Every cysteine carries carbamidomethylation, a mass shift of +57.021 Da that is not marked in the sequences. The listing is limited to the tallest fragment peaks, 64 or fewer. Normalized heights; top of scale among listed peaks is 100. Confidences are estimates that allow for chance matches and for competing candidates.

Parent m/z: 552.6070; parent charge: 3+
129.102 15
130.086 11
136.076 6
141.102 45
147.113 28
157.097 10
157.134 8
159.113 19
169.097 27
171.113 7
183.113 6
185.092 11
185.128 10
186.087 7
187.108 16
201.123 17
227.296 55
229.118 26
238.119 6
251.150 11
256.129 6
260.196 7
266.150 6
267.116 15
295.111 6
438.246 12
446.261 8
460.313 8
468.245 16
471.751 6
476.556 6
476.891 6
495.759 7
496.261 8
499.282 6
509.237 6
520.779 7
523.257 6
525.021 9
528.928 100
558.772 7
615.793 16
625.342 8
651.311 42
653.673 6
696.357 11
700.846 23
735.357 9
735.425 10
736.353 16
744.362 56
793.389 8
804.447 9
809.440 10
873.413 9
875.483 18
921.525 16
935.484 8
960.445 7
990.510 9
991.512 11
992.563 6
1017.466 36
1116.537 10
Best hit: no reliable match
Precursor neutral mass: 1654.799 Da

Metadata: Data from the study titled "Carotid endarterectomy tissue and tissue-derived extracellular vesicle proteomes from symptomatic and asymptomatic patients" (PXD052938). Origin (species): Homo sapiens. Protease for the digest: trypsin. The mass spectrometer used was Orbitrap Exploris 480, with HCD as the fragmentation method.